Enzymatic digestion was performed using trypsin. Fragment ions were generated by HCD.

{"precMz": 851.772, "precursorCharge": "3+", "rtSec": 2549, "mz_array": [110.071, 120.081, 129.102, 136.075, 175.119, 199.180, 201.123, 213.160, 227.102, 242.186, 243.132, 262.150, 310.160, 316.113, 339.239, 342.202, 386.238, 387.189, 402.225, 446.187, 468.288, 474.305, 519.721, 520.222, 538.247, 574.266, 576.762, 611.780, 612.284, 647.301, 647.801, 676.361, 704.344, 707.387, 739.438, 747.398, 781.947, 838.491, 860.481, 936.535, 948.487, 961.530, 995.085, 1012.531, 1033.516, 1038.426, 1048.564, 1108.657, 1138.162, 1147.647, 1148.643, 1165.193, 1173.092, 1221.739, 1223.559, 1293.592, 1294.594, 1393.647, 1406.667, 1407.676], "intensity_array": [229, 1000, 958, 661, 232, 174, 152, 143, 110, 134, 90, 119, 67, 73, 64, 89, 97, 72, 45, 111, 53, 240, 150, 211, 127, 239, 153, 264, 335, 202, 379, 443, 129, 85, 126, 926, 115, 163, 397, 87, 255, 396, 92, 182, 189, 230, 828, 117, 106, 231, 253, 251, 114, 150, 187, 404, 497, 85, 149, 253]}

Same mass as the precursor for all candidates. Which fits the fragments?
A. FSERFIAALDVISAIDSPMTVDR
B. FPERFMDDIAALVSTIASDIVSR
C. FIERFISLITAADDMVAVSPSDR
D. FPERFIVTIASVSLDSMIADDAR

It's B: FPERFMDDIAALVSTIASDIVSR.

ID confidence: secure
Matched peaks: 120.08 (imm F), 747.40 (y7), 1048.56 (y10), 1294.59 (b11 M+1), 676.36 (y6), 1293.59 (b11), 860.48 (y8), 961.53 (y9), 612.28 (b10++ M+1), 611.78 (b10++), 1407.68 (b12 M+1), 474.31 (y4), 175.12 (y1), 1038.43 (b8), 647.30 (b11++), 1012.53 (y19++), 519.72 (b8++), 1406.67 (b12), 213.16 (int. LV), 262.15 (y2), 227.10 (int. PE), 387.19 (int. IASD)